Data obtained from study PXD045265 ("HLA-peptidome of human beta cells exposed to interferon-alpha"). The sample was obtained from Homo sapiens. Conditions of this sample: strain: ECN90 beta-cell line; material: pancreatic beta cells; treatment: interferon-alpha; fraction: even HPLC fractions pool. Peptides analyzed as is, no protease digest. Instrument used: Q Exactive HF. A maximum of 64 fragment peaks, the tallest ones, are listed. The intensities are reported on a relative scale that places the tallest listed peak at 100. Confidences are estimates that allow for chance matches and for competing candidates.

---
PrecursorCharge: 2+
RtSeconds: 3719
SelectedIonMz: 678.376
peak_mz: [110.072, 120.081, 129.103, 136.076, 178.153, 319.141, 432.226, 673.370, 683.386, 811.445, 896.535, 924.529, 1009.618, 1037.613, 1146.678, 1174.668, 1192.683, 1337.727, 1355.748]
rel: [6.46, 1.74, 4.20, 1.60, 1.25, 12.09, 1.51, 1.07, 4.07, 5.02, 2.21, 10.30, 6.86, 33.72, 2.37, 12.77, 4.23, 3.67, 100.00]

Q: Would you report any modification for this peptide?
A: No modification to report.

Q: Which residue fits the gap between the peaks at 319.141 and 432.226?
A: That is a gap of 113.085, so it matches leucine or isoleucine (L/I) (residue mass 113.084).

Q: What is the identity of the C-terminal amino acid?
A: Y (tyrosine).

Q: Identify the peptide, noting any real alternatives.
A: {"RVAQLDQLLHY": "99%"}

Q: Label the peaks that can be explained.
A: 110.072: immonium H; 136.076: immonium Y; 319.141: y2; 432.226: y3; 673.370: y5; 683.386: b6; 811.445: b7; 896.535: a8; 924.529: b8; 1009.618: a9; 1037.613: b9; 1146.678: a10; 1174.668: b10; 1355.748: p